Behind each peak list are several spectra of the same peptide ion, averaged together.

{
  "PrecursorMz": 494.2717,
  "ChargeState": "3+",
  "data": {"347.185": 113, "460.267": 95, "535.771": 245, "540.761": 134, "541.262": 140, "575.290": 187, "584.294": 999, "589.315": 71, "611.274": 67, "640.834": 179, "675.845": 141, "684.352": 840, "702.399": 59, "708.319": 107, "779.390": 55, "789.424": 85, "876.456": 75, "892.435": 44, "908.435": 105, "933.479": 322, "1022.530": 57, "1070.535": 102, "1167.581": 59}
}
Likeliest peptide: ISLPHGSSLELAEK [99%]
Elemental formula: C65H109N17O22
Share of listed intensity explained: 85%
Cleavages seen: 11 of 13
Order not shown by the fragments: A12-K14
Peak assignments:
ion	m/z
y3	347.185
y4	460.267
y5	589.315
y6	702.399
y7	789.424
y8	876.456
y9	933.479
y10	1070.535
y10++	535.771
y11	1167.581
y11++	584.294
y12++	640.834
y13++	684.352
b8	779.390
y11-H2O++	575.290
y13-NH3++	675.845

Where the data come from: Species of origin: Zea mays. The fragments were produced by CID.